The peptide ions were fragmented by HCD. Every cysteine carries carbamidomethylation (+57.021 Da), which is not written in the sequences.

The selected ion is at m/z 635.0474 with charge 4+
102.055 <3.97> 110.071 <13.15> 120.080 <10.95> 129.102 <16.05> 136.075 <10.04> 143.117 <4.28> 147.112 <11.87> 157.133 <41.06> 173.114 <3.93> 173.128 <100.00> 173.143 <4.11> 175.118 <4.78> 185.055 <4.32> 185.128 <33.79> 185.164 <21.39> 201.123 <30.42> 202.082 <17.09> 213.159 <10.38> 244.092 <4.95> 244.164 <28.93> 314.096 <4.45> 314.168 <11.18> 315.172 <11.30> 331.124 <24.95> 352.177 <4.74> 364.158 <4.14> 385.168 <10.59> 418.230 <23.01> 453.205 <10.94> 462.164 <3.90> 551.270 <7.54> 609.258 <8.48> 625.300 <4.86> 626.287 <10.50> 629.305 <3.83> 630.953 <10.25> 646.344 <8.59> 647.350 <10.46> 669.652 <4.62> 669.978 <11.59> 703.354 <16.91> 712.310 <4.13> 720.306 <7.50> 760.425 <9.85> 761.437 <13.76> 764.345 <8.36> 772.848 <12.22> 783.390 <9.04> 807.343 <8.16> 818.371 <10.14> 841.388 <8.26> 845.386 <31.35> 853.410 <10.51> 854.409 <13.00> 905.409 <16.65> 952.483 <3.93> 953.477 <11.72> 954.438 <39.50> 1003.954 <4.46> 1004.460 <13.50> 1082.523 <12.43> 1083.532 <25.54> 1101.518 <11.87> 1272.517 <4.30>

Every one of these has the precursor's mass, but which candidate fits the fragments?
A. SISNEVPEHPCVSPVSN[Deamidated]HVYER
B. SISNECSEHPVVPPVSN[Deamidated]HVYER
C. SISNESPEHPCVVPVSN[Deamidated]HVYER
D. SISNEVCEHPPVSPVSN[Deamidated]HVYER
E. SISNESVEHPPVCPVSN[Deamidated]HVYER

A, namely SISNEVPEHPCVSPVSN[Deamidated]HVYER.

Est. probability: 0.99
Marked peaks: 102.055: imm E | 110.071: imm H | 136.075: imm Y | 173.128: a2 | 175.118: y1 | 201.123: b2 | 202.082: SN internal | 244.092: NE internal | 331.124: SNE internal | 352.177: y5++ | 364.158: PEH internal | 385.168: b4-NH3 | 453.205: y7++ | 551.270: y9++ | 669.652: y17+++ | 703.354: y5 | 720.306: PEHPCV internal | 764.345: y13-NH3++ | 772.848: y13++ | 818.371: y6 | 841.388: y14++ | 905.409: y7 | 954.438: y16++ | 1003.954: y17++ | 1004.460: y8 | 1083.532: y9-H2O | 1101.518: y9